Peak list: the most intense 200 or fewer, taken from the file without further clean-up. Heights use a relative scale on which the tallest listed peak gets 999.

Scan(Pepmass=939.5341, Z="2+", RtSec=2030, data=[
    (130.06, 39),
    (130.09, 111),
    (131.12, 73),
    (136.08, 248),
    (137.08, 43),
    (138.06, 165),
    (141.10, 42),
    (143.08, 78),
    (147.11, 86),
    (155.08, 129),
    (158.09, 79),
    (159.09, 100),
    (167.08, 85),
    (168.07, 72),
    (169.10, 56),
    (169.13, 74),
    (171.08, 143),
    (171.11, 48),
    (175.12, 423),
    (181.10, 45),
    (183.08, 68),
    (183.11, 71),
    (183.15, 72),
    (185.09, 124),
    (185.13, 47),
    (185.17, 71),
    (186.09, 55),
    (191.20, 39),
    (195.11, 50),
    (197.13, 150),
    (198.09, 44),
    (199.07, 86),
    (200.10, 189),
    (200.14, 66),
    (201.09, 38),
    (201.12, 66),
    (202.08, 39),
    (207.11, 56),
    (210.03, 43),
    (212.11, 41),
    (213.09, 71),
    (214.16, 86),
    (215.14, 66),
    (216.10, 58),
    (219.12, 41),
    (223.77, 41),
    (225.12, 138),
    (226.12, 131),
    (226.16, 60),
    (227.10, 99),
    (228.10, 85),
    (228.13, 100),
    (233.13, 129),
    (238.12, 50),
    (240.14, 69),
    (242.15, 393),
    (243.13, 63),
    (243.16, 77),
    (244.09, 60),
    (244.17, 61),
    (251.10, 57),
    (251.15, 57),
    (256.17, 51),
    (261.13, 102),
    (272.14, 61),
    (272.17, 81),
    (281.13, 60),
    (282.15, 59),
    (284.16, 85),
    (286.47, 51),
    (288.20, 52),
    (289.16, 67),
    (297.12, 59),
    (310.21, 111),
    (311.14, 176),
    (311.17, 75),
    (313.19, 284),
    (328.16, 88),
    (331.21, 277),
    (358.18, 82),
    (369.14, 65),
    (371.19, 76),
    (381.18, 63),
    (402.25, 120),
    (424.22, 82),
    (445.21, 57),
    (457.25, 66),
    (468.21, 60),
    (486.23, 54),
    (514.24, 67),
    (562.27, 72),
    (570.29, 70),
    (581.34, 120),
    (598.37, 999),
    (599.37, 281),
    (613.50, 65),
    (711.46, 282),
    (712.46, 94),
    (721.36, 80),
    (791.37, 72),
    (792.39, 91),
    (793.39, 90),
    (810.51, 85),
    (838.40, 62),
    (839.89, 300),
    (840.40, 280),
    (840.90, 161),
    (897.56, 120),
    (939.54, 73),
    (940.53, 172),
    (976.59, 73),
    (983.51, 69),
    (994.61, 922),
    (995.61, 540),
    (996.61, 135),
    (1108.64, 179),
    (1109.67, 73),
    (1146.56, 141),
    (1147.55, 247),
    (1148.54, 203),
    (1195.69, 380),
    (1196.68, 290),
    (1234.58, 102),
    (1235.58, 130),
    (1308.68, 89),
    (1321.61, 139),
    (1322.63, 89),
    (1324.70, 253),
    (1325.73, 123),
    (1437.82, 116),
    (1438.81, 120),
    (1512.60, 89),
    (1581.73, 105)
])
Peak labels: 598.37: y5; 994.61: y9; 995.61: y9 isotope; 175.12: y1; 242.15: b2; 1195.69: y11; 1196.68: y11 isotope; 313.19: b3; 711.46: y6; 599.37: y5 isotope; 1324.70: y12; 200.10: internal QA; 1108.64: y10; 197.13: internal PV; 225.12: b2-17; 185.09: internal PS; 402.25: y3; 581.34: y5-17; 897.56: y8; 1437.82: y13; 310.21: internal VIP; 228.13: internal IN; 712.46: y6 isotope; 328.16: internal QAQ; 214.16: a2; 810.51: y7; 167.08: internal PS-18; 284.16: internal PSV; 424.22: b4-17; 158.09: y1-17; 243.16: b2 isotope; 371.19: internal QLE; 169.13: internal PV-28; 976.59: y9-18; 289.16: y2; 200.14: internal IN-28; 215.14: internal LE-28; 243.13: internal LE; 272.14: y2-17; 212.11: internal NP; 202.08: internal SN
Best hit: IQAQLESNPSVIPVINR (very strong, 99%)
Chemical formula: C82H140N24O26
Precursor mass error: +8.8 ppm
Backbone bonds with an ion: 14 of 16
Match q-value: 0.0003
Protein's organism: Cavia porcellus
Observed mass: 1877.054 Da
Order not fixed by the main ion series: I1-Q2, P13-V14

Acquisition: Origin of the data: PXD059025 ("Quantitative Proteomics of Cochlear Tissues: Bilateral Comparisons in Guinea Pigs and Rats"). Species listed for the study: Rattus norvegicus and Cavia porcellus. Experimental condition: run type: fraction series; material: cochlea (whole tissue); health: healthy; extract: SDS-PAGE in-gel trypsin digest; fraction: gel slice 2. The proteins were cleaved with trypsin. Instrument: Q Exactive; fragmentation: HCD.